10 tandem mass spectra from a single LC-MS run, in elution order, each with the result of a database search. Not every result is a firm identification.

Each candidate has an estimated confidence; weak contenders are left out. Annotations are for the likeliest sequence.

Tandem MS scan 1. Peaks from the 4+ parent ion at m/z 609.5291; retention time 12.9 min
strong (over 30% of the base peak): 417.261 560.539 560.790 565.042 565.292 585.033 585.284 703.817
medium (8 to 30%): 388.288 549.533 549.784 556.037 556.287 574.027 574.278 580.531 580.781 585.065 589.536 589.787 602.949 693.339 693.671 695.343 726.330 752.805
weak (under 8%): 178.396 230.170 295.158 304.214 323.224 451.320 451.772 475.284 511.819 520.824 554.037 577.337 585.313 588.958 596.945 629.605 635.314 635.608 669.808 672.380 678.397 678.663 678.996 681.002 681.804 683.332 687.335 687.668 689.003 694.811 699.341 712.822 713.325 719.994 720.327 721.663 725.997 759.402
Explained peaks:
y1 451.320
y2++ 304.214
y4++ 417.261
y6++ 565.292
y5-H3PO4++ 451.772
y6-H2O++ 556.287
y8-NH3++ 699.341
y11-H3PO4++ 759.402
b2-H3PO4 475.284
b3-H3PO4 635.314
b11-H3PO4++ 752.805
parent-H3PO4++++ 585.033
parent-H3PO4++++ 13C 585.284
Best hit: (+304.21)-TS(+79.97)C(+57.02)SGSGERES(+79.97)PERK(+304.21)
Est. probability: 50%
Lower-ranked matches: (+304.21)-TSC(+57.02)S(+79.97)GSGERES(+79.97)PERK(+304.21) (25%); (+304.21)-T(+79.97)SC(+57.02)SGSGERES(+79.97)PERK(+304.21) (15%)
The fragments leave the site open.

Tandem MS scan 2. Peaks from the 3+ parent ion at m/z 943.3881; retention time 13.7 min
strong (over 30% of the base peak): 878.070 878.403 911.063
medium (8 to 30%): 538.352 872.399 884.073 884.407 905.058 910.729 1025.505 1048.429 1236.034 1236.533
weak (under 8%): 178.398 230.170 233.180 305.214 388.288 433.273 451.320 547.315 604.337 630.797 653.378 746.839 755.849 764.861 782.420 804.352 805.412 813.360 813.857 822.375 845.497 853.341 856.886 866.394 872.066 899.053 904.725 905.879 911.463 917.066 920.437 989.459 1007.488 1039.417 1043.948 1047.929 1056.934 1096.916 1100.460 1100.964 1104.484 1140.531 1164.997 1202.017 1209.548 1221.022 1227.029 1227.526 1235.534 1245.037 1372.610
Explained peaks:
y1 451.320
y2 538.352
y3 653.378
y4 782.420
y5 911.463
y6 1025.505
y7 1140.531
y10++ 813.857
b1 433.273
b2 547.315
b3 604.337
b5 805.412
b6 920.437
y6-H2O 1007.488
y8-H3PO4 1209.548
y9-H3PO4 1372.610
y10-H3PO4++ 764.861
y11-H3PO4++ 822.375
y12-H3PO4++ 905.879
b7-H3PO4 989.459
b8-H3PO4 1104.484
b9-H3PO4++ 630.797
b12-H3PO4++ 853.341
b16-H3PO4++ 1096.916
parent-H3PO4+++ 910.729
whole tag 305.214
parent-H3PO4+++ 13C 911.063
Best hit: (+304.21)-QNGSNDS(+79.97)DRYS(+79.97)DNEEDSK(+304.21)
Est. probability: 99%
Modifications: a TMTpro tag on the N-terminus, phosphorylation on S7, phosphorylation on S11 and a TMTpro tag on K18; Calculated mass: 2827.1468 Da; Error: -1.5 ppm; Bonds covered: 13 of 17; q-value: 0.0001

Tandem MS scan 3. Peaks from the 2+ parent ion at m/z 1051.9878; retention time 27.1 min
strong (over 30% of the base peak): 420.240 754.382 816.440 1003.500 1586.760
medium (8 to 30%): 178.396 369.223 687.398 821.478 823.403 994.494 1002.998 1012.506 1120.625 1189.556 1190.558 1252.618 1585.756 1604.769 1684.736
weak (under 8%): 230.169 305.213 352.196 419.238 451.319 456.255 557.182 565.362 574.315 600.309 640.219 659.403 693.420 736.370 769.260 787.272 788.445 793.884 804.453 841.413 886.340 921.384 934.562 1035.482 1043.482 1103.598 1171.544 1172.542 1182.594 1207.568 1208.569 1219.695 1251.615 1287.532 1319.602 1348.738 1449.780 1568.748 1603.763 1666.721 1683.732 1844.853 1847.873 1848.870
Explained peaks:
y3 369.223
y4 456.255
y6 600.309
y8 754.382
y9 921.384
y13 1287.532
y17 1683.732
b1 420.240
b3 574.315
b4 687.398
b5 816.440
b9 1182.594
y3-NH3 352.196
y8-H2O 736.370
y9-H3PO4 823.403
y11-H3PO4 1035.482
y13-H3PO4 1189.556
y17-H3PO4 1585.756
y17-NH3 1666.721
b10-H3PO4 1251.615
a4 659.403
a5 788.445
parent-H3PO4++ 1002.998
parent-NH3++ 1043.482
whole tag 305.213
y13-H3PO4 13C 1190.558
Best hit: (+304.21)-DPGLEPGPDS(+79.97)PGGSSPPR
Est. probability: 99%
Modifications: a TMTpro tag on the N-terminus and phosphorylation on S10; Calculated mass: 2101.9642 Da; Error: -1.5 ppm; Bonds covered: 9 of 17; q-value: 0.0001

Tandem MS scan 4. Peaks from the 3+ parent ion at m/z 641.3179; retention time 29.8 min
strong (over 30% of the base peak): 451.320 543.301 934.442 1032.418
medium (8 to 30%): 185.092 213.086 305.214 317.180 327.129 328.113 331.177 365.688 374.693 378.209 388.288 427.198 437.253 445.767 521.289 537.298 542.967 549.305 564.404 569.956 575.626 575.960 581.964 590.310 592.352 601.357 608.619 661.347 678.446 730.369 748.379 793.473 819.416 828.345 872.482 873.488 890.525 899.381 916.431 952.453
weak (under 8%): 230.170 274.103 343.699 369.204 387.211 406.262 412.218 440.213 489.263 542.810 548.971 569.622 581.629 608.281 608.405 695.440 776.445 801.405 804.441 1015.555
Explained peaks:
y1 451.320
y2 564.404
y3 678.446
y4 793.473
y5 890.525
y5++ 445.767
b1 406.262
b2 521.289
b7 1032.418
y4-NH3 776.445
y5-NH3++ 437.253
b3-H3PO4 590.310
b4-H3PO4 661.347
b5-H3PO4 748.379
b5-H2O 828.345
b6-H3PO4 819.416
b6-H2O 899.381
b7-H3PO4 934.442
int. DP-CO 185.092
int. DP 213.086
int. SAD 274.103
int. PDN 327.129
int. DPD 328.113
int. PDNL 440.213
whole tag 305.214
Best hit: (+304.21)-TDS(+79.97)ASADPDNLK(+304.21)
Est. probability: 99%
Modifications: a TMTpro tag on the N-terminus, phosphorylation on S3 and a TMTpro tag on K12; Calculated mass: 1920.9327 Da; Error: -0.4 ppm; Bonds covered: 7 of 11; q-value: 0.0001

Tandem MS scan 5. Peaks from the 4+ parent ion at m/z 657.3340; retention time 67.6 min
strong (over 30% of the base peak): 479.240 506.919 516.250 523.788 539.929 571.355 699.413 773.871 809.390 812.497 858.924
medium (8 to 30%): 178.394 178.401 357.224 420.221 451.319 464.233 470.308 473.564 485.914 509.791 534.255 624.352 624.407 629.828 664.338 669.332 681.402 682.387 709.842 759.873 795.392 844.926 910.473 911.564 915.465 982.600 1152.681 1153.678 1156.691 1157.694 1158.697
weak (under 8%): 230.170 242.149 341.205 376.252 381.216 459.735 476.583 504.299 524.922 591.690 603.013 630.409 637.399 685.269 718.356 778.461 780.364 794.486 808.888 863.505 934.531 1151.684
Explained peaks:
y5 669.332
y7 910.473
b6++ 523.788
b8++ 629.828
b8+++ 420.221
b9++ 709.842
b9+++ 473.564
b10++ 773.871
b10+++ 516.250
b11++ 809.390
b11+++ 539.929
b12++ 858.924
b13++ 915.465
y3-H3PO4 357.224
y4-H3PO4 470.308
y5-H3PO4 571.355
y6-H3PO4 699.413
y6-NH3 780.364
y7-H3PO4 812.497
y8-H3PO4 911.564
y9-H3PO4 982.600
int. LQ 242.149
Best hit: (+304.21)-SYRPTHPDC(+57.02)QAVLQTLLS(+79.97)R
Est. probability: 99%
Modifications: a TMTpro tag on the N-terminus, carbamidomethylation on C9 and phosphorylation on S18; Calculated mass: 2625.3059 Da; Error: +0.4 ppm; Bonds covered: 8 of 18

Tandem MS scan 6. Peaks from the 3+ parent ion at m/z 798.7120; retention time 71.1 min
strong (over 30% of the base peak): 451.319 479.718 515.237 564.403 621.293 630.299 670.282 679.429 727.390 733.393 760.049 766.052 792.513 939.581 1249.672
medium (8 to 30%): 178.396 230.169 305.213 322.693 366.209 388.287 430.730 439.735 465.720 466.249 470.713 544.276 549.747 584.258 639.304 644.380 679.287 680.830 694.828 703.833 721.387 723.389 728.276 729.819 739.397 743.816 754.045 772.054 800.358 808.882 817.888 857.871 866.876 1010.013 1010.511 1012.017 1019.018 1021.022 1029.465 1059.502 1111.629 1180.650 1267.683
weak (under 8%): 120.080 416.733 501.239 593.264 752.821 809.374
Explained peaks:
y1 451.319
y2 564.403
y3 679.429
y4 792.513
y5 939.581
y7 1111.629
b5++ 479.718
b6 1029.465
b6++ 515.237
b10++ 728.276
y8-H2O 1180.650
y9-H3PO4 1267.683
y12-H2O++ 817.888
b3-H3PO4 644.380
b3-H3PO4++ 322.693
b4-H3PO4++ 366.209
b5-H3PO4++ 430.730
b5-H2O++ 470.713
b6-H3PO4++ 466.249
b7-H3PO4++ 549.747
b8-H3PO4++ 593.264
b10-H3PO4++ 679.287
b11-H3PO4++ 752.821
b13-H3PO4++ 866.876
parent-H3PO4+++ 766.052
imm F 120.080
whole tag 305.213
Best hit: (+304.21)-RNS(+79.97)SEAS(+79.97)SGDFLDLK(+304.21)
Est. probability: 70%
Lower-ranked matches: (+304.21)-RNS(+79.97)SEASS(+79.97)GDFLDLK(+304.21) (30%)
The fragments leave the site open.

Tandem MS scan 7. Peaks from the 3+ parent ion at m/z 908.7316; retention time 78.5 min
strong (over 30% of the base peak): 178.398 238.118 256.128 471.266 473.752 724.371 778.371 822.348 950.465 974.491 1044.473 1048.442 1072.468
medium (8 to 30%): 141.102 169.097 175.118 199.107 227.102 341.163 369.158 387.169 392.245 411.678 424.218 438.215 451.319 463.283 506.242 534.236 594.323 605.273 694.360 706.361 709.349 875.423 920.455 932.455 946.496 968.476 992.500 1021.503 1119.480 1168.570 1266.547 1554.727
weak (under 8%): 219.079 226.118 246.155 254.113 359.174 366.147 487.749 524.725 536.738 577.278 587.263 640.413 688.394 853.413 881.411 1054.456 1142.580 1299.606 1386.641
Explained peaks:
y1 175.118
y2 246.155
y5 471.266
y8 822.348
y8++ 411.678
y10 1048.442
y10++ 524.725
y11 1119.480
y12 1266.547
b1 392.245
b2 463.283
b3 594.323
b4 709.349
b7 1072.468
y8-H3PO4 724.371
y9-H3PO4 853.413
y10-H3PO4 950.465
y11-H3PO4 1021.503
y12-H3PO4 1168.570
y13-H3PO4 1299.606
y14-H3PO4 1386.641
y16-H3PO4 1554.727
b5-H3PO4 778.371
b6-H3PO4 875.423
b7-H3PO4 974.491
b7-H2O 1054.456
b9-H3PO4 1142.580
a7 1044.473
int. PA-CO 141.102
int. PA 169.097
int. PE-CO 199.107
int. SM 219.079
int. PGA 226.118
int. PE 227.102
int. PAS-H2O 238.118
int. PAS 256.128
int. SMF 366.147
int. PASM 387.169
int. PASMF 534.236
int. PASMFA 605.273
Best hit: (+304.21)-SAMDS(+79.97)PVPASMFAPEPSS(+79.97)PGAAR
Est. probability: 85%
Lower-ranked matches: (+304.21)-SAMDS(+79.97)PVPASMFAPEPS(+79.97)SPGAAR (15%)
The fragments leave the site open.
Modifications: a TMTpro tag on the N-terminus, phosphorylation on S5 and phosphorylation on S18; Calculated mass: 2723.1698 Da; Error: +1.2 ppm; Bonds covered: 12 of 22; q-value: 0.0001

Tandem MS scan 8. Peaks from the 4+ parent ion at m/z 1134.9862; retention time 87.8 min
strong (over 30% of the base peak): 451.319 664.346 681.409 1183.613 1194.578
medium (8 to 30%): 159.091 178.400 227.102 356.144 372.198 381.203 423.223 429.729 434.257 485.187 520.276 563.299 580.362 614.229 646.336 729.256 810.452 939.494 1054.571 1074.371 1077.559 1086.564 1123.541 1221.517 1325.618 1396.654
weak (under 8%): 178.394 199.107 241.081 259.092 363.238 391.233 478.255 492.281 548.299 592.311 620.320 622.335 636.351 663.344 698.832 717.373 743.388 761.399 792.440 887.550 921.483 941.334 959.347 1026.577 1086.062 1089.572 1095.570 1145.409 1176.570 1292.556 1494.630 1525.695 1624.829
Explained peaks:
y1 451.319
y2 580.362
y3 681.409
y4 810.452
y5 939.494
y7 1221.517
y8 1292.556
y10 1494.630
b1 434.257
b2 563.299
b3 664.346
b4 761.399
b7 1054.571
b8 1183.613
y4-H2O 792.440
y5-H2O 921.483
y7-H3PO4 1123.541
y8-H3PO4 1194.578
y9-H3PO4 1325.618
y10-H3PO4 1396.654
y10-H3PO4++ 698.832
y11-H3PO4 1525.695
b3-H2O 646.336
b4-H2O 743.388
a3 636.351
a7 1026.577
int. TP 199.107
int. EP 227.102
int. EE-H2O 241.081
int. EE 259.092
int. EPE 356.144
int. PPPV 391.233
int. PPVE 423.223
int. EPEE 485.187
int. PPPVE 520.276
int. PEEEE 614.229
int. PEEEED 729.256
imm W 159.091
Best hit: (+304.21)-EETPPPVEPEEEEDTEDAGLDDWEAMAS(+79.97)DEETEK(+304.21)
Est. probability: 90%
Modifications: a TMTpro tag on the N-terminus, phosphorylation on S28 and a TMTpro tag on K34; Calculated mass: 4535.9232 Da; Error: -1.6 ppm; Bonds covered: 14 of 33; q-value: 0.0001

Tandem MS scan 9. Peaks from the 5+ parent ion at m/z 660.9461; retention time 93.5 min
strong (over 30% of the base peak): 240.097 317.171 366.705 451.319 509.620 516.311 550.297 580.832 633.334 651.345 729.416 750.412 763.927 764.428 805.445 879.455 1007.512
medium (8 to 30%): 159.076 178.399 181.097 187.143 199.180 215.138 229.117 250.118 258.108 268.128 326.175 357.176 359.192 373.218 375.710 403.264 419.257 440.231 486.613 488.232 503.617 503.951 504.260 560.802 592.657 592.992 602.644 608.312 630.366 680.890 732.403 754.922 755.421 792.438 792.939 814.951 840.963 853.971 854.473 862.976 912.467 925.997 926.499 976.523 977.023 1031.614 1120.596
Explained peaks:
y3 373.218
y4++ 403.264
y6 1031.614
y6++ 516.311
y7++ 580.832
y8++ 630.366
y9++ 680.890
y10++ 729.416
y10+++ 486.613
y13+++ 608.312
b1 419.257
b2 550.297
b3 651.345
b4 750.412
b5 879.455
b6 1007.512
b7 1120.596
y11-H3PO4++ 763.927
y13-H3PO4++ 862.976
b3-H2O 633.334
b4-H2O 732.403
int. TG 159.076
int. LT-CO 187.143
int. LT 215.138
int. VE 229.117
int. EQ-H2O 240.097
int. EQ 258.108
int. VEQ 357.176
int. LTGS 359.192
y11-H3PO4++ 13C 764.428
Best hit: (+304.21)-NMTVEQLLTGSPTS(+79.97)PTVEPEK(+304.21)PTR
Est. probability: 95%
Modifications: a TMTpro tag on the N-terminus, phosphorylation on S14 and a TMTpro tag on K21; Calculated mass: 3299.6970 Da; Error: -0.9 ppm; Bonds covered: 15 of 23; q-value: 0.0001

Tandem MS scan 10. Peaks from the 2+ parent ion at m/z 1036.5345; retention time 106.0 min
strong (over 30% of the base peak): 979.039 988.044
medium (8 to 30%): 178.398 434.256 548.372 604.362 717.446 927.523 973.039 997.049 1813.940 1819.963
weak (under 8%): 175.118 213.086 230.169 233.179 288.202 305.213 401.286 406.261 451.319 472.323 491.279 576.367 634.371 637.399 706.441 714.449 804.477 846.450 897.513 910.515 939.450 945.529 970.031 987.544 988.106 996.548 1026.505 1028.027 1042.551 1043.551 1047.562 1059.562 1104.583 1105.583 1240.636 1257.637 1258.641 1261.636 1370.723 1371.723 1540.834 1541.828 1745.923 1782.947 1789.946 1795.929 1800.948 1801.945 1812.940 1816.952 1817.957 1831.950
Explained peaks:
y1 175.118
y2 288.202
y3 401.286
y4 472.323
y6 714.449
b1 434.256
b2 491.279
b3 604.362
b4 717.446
b5 804.477
b7 1047.562
b8 1104.583
y9-H3PO4 927.523
y10-H3PO4 1042.551
y12-H3PO4 1257.637
y13-H3PO4 1370.723
y15-H3PO4 1540.834
a1 406.261
a3 576.367
parent-H3PO4++ 987.544
parent-NH3++ 1028.027
whole tag 305.213
y10-H3PO4 13C 1043.551
y12-H3PO4 13C 1258.641
Best hit: (+304.21)-EGLISQDGSS(+79.97)LEALLR
Est. probability: 50%
Lower-ranked matches: (+304.21)-EGLISQDGS(+79.97)SLEALLR (45%)
The fragments leave the site open.

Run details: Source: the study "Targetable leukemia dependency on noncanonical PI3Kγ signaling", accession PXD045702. The sample was sourced from Homo sapiens. Sample details: extract: phosphopeptide enrichment (Fe-NTA). Protease used: trypsin. Mass spectrometer Orbitrap Fusion Lumos, fragmentation HCD.